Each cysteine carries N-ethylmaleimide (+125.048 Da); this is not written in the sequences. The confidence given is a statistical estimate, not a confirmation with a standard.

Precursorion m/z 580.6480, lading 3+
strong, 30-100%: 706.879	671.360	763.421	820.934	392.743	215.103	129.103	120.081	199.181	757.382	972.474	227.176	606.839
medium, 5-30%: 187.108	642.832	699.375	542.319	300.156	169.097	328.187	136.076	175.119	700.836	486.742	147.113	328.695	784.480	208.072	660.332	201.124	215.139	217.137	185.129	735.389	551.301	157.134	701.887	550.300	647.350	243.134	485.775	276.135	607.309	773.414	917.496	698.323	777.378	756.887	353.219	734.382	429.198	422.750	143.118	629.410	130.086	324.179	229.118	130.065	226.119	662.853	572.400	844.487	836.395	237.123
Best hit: VDLAEELADPDRIRK (very strong)
Mods: none
Calculated mass: 1738.9214 Da
Precursor mass error: +0.5 ppm
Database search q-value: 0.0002
Residues whose order the peaks leave open: A8-D9, P10-D11, R12-R14
Matched peaks:
y1-H2O: 129.10
y1-NH3: 130.09
y1: 147.11
int LA-CO: 157.13
int LA: 185.13
a2: 187.11
int DL-CO: 201.12
b2: 215.10
int EL-CO: 215.14
int DL: 229.12
int EL: 243.13
int DLA: 300.16
b3: 328.19
y6 2+: 392.74
int DLAE: 429.20
y8 2+: 485.78
y9 2+: 542.32
y4: 572.40
y10 2+: 606.84
y11-NH3 2+: 662.85
y11 2+: 671.36
y12 2+: 706.88
y13 2+: 763.42
y6: 784.48
y14 2+: 820.93

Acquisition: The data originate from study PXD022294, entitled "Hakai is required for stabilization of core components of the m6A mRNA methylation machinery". Origin (species): Drosophila melanogaster. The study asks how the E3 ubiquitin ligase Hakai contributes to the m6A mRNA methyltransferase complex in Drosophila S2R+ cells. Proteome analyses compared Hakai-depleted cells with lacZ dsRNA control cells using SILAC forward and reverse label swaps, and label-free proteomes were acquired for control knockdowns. The sample: strain: S2R+; material: cells; genotype: control knockdown (lacZ dsRNA). Proteolytic enzyme: trypsin. The peptide ions were fragmented by HCD; the mass spectrometer was Q Exactive Plus.